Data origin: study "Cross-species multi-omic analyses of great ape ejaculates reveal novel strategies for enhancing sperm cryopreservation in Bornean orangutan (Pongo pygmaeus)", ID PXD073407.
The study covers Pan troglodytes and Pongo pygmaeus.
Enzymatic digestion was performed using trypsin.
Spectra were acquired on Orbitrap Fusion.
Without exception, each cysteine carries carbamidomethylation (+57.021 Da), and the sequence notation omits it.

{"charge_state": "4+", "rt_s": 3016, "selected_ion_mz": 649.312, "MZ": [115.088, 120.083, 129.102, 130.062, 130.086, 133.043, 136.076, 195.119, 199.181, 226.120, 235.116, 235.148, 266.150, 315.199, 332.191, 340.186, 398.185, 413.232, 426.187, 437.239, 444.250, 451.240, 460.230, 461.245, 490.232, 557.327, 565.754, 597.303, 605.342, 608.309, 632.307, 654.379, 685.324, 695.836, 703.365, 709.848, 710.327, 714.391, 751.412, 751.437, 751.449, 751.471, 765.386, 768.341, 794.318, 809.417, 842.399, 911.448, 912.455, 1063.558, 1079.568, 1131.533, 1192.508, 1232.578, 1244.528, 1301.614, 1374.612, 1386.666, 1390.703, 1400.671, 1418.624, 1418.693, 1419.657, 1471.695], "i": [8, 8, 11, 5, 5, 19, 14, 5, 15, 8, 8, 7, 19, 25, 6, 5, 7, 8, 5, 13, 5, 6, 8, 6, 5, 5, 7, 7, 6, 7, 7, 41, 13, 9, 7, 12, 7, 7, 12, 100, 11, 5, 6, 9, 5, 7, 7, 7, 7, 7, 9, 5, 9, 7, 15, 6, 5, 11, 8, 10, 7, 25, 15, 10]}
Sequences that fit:
* LIDALESHHDTWPPACPPLEPAK (prob. 90%)
PTMs: only the fixed ones | Bond coverage: 11 of 22 | Protein: Sulfhydryl oxidase (QSOX1, H2Q0P8) | Location: 151-173
Peaks accounted for:
315.20 → y3
444.25 → y4
557.33 → y5
654.38 → y6
751.44 → y7
911.45 → y8
1079.57 → y10
413.23 → b4
1131.53 → b10
1232.58 → b11
1418.69 → b12
709.85 → b12 2+
842.40 → b15 2+
129.10 → y1-H2O
130.09 → y1-NH3
1400.67 → b12-H2O
199.18 → a2
266.15 → int(PPA)
340.19 → int(PLE)
437.24 → int(PPLE)
133.04 → immonium C(cam)
912.46 → y8 M+1